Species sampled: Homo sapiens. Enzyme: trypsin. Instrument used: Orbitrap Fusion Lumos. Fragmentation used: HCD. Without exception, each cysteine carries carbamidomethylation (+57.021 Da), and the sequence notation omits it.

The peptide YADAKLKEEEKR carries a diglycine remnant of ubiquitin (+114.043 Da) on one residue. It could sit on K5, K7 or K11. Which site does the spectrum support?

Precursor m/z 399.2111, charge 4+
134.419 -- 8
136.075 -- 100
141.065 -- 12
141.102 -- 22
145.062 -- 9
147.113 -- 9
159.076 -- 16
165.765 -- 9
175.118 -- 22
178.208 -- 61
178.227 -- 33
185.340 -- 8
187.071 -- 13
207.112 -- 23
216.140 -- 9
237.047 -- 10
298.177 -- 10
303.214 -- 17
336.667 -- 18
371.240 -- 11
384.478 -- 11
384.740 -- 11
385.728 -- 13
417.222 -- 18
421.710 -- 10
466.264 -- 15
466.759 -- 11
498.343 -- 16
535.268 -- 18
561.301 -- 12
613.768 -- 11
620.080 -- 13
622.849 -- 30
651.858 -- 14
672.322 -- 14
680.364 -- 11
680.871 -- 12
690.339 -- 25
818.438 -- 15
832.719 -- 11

The modification must be on K5, not on K7, to fit y7^2 at 466.264 and y6 at 818.438. For y2 at 303.214, y5 at 690.339 and y6 at 818.438, K5 gives a match and placement on K11 gives none. So it is K5: YADAK(+114.04)LKEEEKR.

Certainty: 0.98
Assignments: immonium Y at 136.075; int. AD-CO at 159.076; y1 at 175.118; int. AD at 187.071; a2 at 207.112; y2 at 303.214; y5-H2O^2 at 336.667; y7^2 at 466.264; y4 at 561.301; y9^2 at 622.849; y5-H2O at 672.322; y10^2 at 680.364; y10^2 13C at 680.871; y5 at 690.339; y6 at 818.438